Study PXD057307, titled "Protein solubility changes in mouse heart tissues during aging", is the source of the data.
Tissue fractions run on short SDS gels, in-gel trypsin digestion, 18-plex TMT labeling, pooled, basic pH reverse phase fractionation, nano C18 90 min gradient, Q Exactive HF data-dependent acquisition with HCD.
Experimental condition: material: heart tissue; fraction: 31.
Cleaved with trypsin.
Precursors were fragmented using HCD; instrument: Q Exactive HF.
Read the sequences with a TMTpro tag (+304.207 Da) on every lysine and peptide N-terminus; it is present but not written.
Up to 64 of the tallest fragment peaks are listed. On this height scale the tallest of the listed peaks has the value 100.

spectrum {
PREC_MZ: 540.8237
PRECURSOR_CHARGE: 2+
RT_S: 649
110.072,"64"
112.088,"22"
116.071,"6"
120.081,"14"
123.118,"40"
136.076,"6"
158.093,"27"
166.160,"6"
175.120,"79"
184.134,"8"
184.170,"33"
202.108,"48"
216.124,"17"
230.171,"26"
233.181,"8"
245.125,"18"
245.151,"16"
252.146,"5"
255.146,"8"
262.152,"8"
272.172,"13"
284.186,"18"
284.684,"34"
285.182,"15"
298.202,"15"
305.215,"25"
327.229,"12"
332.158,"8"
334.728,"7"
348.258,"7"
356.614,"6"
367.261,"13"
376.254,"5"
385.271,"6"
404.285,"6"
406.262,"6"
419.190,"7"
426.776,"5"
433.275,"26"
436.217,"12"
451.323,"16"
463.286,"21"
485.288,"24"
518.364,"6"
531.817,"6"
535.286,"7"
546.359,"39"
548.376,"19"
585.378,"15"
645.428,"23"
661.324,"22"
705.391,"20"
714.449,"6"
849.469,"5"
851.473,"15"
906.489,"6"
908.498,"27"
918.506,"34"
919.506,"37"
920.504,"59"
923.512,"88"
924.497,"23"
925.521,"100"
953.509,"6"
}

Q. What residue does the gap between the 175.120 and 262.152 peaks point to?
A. The interval measures 87.032 and matches serine (S), residue mass 87.032.

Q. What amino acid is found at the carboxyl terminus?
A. Arginine, R.

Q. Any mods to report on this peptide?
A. No, none.

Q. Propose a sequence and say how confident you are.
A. AGIVSSSR (prob. 0.99)

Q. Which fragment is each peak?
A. [(112.088, "imm(R-NH3)"), (158.093, "y1-NH3+"), (175.120, "y1+"), (245.125, "y2-NH3+"), (262.152, "y2+"), (305.215, "whole tag"), (332.158, "y3-NH3+"), (348.258, "a1+"), (376.254, "b1+"), (419.190, "y4-NH3+"), (433.275, "b2+"), (436.217, "y4+"), (518.364, "a3+"), (531.817, "p-H2O++"), (535.286, "y5+"), (546.359, "b3+"), (645.428, "b4+"), (705.391, "y7+"), (714.449, "b5-H2O+")]